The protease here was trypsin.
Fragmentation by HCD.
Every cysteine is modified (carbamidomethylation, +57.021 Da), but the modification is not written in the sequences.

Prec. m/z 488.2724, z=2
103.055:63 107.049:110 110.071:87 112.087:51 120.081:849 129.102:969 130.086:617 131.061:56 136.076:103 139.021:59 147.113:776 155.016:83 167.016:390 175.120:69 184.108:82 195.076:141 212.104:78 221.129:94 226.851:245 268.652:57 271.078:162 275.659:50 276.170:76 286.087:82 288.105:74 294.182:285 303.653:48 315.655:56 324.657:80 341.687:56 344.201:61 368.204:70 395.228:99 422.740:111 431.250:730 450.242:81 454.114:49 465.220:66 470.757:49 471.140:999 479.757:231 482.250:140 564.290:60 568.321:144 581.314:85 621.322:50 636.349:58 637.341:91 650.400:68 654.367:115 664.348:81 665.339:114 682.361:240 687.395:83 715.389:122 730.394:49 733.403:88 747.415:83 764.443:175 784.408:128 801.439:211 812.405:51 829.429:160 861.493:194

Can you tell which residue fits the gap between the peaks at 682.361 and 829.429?
The separation is 147.068, consistent with phenylalanine (F) at residue mass 147.068.

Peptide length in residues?
Residue count: 8.

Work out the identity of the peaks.
147.11 (y1 +K), 294.18 (y2 +F), 395.23 (y3 +T), 650.40 (y5 +RV), 764.44 (y6 +N), 861.49 (y7 +P), 431.25 (y7++), 212.10 (b2 +NP), 482.25 (b4 +NR), 581.31 (b5 +V), 682.36 (b6 +T), 341.69 (b6++), 829.43 (b7 +F), 129.10 (y1-H2O), 130.09 (y1-NH3), 276.17 (y2-H2O), 747.42 (y6-NH3), 422.74 (y7-NH3++), 195.08 (b2-NH3), 465.22 (b4-NH3), 564.29 (b5-NH3), 664.35 (b6-H2O), 665.34 (b6-NH3), 812.41 (b7-NH3), 184.11 (a2), 654.37 (a6), 801.44 (a7), 479.76 (precursor-NH3++), 368.20 (internal PNR), 568.32 (internal PNRVT), 715.39 (internal PNRVTF), 112.09 (R-NH3 immonium), 120.08 (F immonium)

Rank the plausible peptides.
NPNRVTFK (0.99)

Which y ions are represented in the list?
y1, y2, y3, y5, y6 and y7.

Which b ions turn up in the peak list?
b2, b4, b5, b6 and b7.